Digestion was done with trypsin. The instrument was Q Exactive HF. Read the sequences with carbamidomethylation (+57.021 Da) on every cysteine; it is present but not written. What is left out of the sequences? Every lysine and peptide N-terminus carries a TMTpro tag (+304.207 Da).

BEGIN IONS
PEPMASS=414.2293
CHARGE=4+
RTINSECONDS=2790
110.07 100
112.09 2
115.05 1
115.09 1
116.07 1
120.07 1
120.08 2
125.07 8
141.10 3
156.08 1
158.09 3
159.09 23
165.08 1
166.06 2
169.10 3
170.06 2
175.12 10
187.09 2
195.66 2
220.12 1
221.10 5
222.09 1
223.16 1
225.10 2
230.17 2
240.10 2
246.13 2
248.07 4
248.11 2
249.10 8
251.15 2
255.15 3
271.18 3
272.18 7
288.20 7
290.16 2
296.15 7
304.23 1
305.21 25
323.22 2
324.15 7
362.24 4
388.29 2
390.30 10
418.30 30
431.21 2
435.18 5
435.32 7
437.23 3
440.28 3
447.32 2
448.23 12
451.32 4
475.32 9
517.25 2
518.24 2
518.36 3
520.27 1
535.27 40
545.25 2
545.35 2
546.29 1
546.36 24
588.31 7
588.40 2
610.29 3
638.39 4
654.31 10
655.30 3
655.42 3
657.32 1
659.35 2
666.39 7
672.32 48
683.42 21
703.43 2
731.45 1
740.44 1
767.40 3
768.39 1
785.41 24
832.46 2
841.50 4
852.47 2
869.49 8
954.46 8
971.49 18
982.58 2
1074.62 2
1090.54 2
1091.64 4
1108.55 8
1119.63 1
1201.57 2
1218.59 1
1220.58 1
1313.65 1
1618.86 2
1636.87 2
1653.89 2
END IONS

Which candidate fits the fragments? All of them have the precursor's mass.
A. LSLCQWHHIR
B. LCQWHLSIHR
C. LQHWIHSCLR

C - LQHWIHSCLR. Count of matched b and y ions: 3 for A, 2 for B and 14 for C.

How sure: secure
Fragment annotation: 110.07 [imm H] | 672.32 [y5] | 535.27 [y4] | 418.30 [b1] | 305.21 [whole tag] | 546.36 [b2] | 785.41 [y6] | 159.09 [imm W] | 683.42 [b3] | 971.49 [y7] | 448.23 [y3] | 175.12 [y1] | 654.31 [y5-18] | 390.30 [a1] | 869.49 [b4] | 954.46 [y7-17] | 1108.55 [y8] | 296.15 [internal-HW-28] | 666.39 [b3-17] | 324.15 [internal-HW] | 288.20 [y2] | 841.50 [a4] | 248.07 [internal-SC] | 1091.64 [a6] | 437.23 [internal-HWI] | 655.42 [a3] | 271.18 [y2-17] | 767.40 [y6-18] | 655.30 [y5-17] | 158.09 [y1-17] | 610.29 [y9-17^2] | 518.36 [a2] | 251.15 [internal-IH] | 1090.54 [y8-18] | 982.58 [b5] | 431.21 [y3-17] | 1653.89 [precursor] | 852.47 [b4-17] | 112.09 [imm R-17] | 518.24 [y4-17] | 225.10 [internal-HS] | 517.25 [y4-18] | 768.39 [y6-17] | 223.16 [internal-IH-28] | 1218.59 [y9-18] | 1119.63 [b6]